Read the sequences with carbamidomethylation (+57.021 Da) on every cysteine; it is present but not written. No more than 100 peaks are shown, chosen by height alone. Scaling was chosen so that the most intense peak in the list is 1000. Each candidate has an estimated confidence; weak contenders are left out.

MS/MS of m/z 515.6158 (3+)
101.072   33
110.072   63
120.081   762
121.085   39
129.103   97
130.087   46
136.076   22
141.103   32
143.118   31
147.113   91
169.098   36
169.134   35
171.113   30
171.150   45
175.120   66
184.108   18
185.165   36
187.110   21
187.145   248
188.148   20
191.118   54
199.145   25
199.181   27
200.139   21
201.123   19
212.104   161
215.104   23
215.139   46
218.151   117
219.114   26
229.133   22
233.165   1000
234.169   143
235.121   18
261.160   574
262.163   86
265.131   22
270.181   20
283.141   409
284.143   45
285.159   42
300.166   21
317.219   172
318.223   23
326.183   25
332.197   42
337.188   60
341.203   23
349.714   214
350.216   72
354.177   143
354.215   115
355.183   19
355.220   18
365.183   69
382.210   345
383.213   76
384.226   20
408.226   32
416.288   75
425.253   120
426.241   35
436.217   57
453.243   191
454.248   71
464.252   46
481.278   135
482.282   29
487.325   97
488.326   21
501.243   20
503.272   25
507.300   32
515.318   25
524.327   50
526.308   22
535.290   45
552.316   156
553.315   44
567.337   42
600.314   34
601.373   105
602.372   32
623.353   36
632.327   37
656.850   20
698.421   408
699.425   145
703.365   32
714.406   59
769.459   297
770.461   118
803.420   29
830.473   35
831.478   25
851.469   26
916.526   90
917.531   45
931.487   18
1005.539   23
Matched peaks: 175.120 [y1 +R] | 567.337 [y5] | 714.406 [y6 +F] | 851.469 [y7 +H] | 426.241 [y7^2] | 1005.539 [y9 +GP] | 503.272 [y9^2] | 215.139 [b2 +TI] | 229.133 [y2-17] | 219.114 [y4-17^2] | 931.487 [y8-17] | 656.850 [y12-18^2] | 187.145 [a2] | 110.072 [imm. H] | 120.081 [imm. F] | 121.085 [imm. F+i] | 188.148 [a2+i]
Interpretation: TIEPVGPHFLAHAR
Certainty: 99%
Other candidates: none found
Modified residues: none
Molecular formula: C71H109N21O18
Error: -0.2 ppm
Bonds covered: 6 of 13
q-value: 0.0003
From protein: Zuotin (NCU03009, Q1K934)
Species: Neurospora crassa
Neutral mass: 1543.826 Da
Order not shown by the fragments: T1-I2, E3-V5, G6-P7, L10-A13

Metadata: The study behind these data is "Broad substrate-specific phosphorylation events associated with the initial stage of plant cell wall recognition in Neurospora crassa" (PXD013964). The analysed material came from Neurospora crassa. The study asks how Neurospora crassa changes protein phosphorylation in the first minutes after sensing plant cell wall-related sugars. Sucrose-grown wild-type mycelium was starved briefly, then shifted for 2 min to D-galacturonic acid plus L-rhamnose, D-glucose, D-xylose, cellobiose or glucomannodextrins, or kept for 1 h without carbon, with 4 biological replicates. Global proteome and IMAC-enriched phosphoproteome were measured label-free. The sample: strain: FGSC 2489; genotype: wild type; medium: Vogel's salts, pre-grown on 2% sucrose; treatment: cellobiose; dose: 0.5%; time: 2 minute. Enzyme: trypsin. The mass spectrometer was Q Exactive.